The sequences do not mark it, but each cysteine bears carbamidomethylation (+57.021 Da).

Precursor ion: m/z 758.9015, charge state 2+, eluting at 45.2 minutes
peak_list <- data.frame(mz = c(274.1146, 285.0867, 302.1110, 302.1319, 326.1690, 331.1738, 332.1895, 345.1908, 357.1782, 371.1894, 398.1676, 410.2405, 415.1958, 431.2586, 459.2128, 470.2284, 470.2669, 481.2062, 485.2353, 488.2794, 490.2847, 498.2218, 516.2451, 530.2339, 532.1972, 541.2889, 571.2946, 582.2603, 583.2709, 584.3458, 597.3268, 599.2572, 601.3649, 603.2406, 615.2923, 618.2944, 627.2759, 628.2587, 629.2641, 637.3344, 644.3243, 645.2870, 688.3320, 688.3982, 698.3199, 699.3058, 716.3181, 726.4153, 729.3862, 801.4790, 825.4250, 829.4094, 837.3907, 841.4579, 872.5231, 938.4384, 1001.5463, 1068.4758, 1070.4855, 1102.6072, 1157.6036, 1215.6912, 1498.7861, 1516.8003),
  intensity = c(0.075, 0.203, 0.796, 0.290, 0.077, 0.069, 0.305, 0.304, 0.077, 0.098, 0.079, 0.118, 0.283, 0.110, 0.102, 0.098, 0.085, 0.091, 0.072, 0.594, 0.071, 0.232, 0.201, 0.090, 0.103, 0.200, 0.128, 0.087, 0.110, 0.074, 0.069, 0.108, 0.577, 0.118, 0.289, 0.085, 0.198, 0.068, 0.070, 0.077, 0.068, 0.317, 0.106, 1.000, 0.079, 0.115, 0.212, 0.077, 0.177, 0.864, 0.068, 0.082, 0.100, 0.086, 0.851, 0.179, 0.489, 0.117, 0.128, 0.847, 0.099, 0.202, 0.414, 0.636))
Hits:
1) WDITEALSLGVNAK [high, 99%]
Modified residues: none
Chemical formula: C68H109N17O22
Calculated mass: 1515.7933 Da
Mass error: -3.2 ppm
Share of listed intensity explained: 65%
Bond coverage: 10 of 13
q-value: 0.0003
Taxon: Caulobacter vibrioides
Observed mass: 1515.788 Da
Cleavage: one end was not made by the enzyme
Order not shown by the fragments: W1-D2, N12-K14
Annotation: y3 at 332.1895; y4 at 431.2586; y5 at 488.2794; y6 at 601.3649; y7 at 688.3982; y8 at 801.4790; y9 at 872.5231; y10 at 1001.5463; y11 at 1102.6072; y12 at 1215.6912; b2 at 302.1110; b3 at 415.1958; b4 at 516.2451; b5 at 645.2870; b6 at 716.3181; b7 at 829.4094; y6-NH3 at 584.3458; b5-H2O at 627.2759; b6-H2O at 698.3199; a2 at 274.1146; a6 at 688.3320; precursor at 1516.8003; int. TEA at 302.1319

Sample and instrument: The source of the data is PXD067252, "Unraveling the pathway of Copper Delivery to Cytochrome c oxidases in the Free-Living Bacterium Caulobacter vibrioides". Material from Caulobacter vibrioides NA1000 was analysed. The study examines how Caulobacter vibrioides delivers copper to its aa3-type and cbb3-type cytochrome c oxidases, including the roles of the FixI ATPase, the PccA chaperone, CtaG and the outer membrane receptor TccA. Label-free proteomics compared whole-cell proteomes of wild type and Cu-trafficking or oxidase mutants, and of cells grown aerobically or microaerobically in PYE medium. Conditions of this sample: strain: NA1000; material: whole cells. Protein digestion was performed with trypsin. Instrument: timsTOF Pro.